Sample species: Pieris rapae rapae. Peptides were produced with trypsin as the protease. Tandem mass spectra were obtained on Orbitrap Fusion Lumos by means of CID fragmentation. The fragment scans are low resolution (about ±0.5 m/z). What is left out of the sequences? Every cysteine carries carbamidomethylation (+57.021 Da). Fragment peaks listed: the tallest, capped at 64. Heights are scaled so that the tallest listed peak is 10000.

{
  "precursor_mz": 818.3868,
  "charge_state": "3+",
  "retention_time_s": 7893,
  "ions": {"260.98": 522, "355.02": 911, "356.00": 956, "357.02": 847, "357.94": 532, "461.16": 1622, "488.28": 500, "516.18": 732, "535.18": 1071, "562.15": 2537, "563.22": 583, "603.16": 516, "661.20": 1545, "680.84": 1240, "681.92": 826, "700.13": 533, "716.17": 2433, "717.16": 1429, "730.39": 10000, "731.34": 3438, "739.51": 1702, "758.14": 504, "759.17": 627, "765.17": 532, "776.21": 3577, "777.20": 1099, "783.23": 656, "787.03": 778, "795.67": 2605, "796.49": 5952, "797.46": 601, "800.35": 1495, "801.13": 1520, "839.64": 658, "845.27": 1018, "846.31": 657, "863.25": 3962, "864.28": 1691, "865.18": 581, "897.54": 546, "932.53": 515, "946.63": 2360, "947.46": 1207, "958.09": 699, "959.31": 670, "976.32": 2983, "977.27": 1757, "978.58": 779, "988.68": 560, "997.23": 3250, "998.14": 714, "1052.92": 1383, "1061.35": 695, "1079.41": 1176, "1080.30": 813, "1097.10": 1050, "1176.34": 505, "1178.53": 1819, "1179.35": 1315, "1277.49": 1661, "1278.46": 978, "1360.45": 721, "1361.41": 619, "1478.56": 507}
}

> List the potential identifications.
GVDESDIESFVVTVLSDVTEANQ, near certain

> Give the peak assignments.
730.39 is b14-H2O++; 863.25 is y8+; 776.21 is y7+; 997.23 is b19++; 976.32 is y9+; 795.67 is b15++; 562.15 is y5+; 716.17 is b7+; 946.63 is b18++; 1178.53 is b11+; 977.27 is y9+ M+1; 739.51 is b14++; 864.28 is y8+ M+1; 1277.49 is b12+; 461.16 is y4+; 661.20 is y6+; 717.16 is b7+ M+1; 1052.92 is b20-H2O++ or b20-NH3++; 1179.35 is b11+ M+1; 680.84 is b13-H2O++; 1079.41 is b10+; 777.20 is y7+ M+1; 1097.10 is b21++; 845.27 is b8+; 1278.46 is b12+ M+1; 1080.30 is b10+ M+1; 787.03 is b15-H2O++; 1360.45 is b13-H2O+; 759.17 is y7-NH3+; 1361.41 is b13-H2O+ M+1; 563.22 is y5+ M+1; 260.98 is y2+; 603.16 is b6+; 1176.34 is y11+; 758.14 is y7-H2O+; 488.28 is b5+

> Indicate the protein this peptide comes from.
SMB domain-containing protein (PIBRA_LOCUS1367, A0A9P0X120, Pieris brassicae), residues 411 to 433; number of other genes with the same peptide: 1.

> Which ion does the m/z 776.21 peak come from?
The signal at m/z 776.21 corresponds to y7+, namely the last 7 residues (DVTEANQ), charge 1+.